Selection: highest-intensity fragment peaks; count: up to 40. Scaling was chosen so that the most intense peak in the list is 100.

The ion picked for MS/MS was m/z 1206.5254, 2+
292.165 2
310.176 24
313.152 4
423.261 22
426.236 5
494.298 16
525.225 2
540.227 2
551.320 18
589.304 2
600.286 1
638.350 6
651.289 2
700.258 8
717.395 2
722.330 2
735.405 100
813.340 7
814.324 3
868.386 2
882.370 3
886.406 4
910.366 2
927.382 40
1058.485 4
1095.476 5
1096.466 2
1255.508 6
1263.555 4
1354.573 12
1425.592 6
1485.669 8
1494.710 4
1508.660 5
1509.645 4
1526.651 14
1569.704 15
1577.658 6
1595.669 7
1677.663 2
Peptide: LC(cam)EHC(cam)LNPAC(cam)VATC(triox)PSGAIYK [0.90]
Chemical formula: C99H158N28O34S4 | Calculated monoisotopic mass: 2411.0378 Da | Precursor error: -0.6 ppm | Protein match: nitrate reductase (quinone) (narH, A0A144I235) | Location: 182-202
Peak annotations: 310.176: y2, 423.261: y3, 494.298: y4, 551.320: y5, 638.350: y6, 735.405: y7, 886.406: y8, 1058.485: y10, 1485.669: y14, 540.227: b4, 700.258: b5, 813.340: b6, 927.382: b7, 1095.476: b9, 1255.508: b10, 1354.573: b11, 1425.592: b12, 1526.651: b13, 1677.663: b14, 292.165: y2-H2O, 717.395: y7-H2O, 868.386: y8-H2O, 910.366: b7-NH3, 1508.660: b13-H2O, 1509.645: b13-NH3, 313.152: int. PSGA, 426.236: int. PSGAI, 525.225: int. HC(cam)LN, 589.304: int. PSGAIY, 600.286: int. PAC(cam)VAT

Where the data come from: Source species: Enterobacter cloacae. Protein digestion was performed with trypsin. Which instrument? Q Exactive Plus. These are deconvoluted peaks, so an ion of higher charge, the precursor included, can appear at its 1+ m/z.